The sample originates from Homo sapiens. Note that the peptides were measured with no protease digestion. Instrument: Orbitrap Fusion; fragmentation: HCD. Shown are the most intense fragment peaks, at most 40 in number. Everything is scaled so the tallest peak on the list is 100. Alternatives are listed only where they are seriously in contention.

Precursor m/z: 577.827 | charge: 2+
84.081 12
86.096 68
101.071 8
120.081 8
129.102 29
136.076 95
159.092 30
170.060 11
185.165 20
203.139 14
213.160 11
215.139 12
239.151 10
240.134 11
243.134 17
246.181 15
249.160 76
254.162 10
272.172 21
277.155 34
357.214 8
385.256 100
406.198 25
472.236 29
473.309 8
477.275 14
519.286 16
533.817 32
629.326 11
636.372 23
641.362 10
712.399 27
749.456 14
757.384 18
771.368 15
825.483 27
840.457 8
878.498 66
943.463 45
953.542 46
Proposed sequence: YIEIYVQKV
Conf.: 0.99
PTMs: none | Calculated mass: 1153.6383 Da | Share of listed intensity explained: 47% | Stretches of unproven order: Y1-I2, V6-Q7, K8-V9
Matched peaks:
84.081  Imm-K-NH3
86.096  Imm-L/I
101.071  Imm-Q
136.076  Imm-Y
215.139  IE-CO internal
243.134  IE internal
246.181  y2
249.160  a2
277.155  b2
357.214  y3-NH3
406.198  b3
473.309  y4
519.286  b4
636.372  y5
749.456  y6
878.498  y7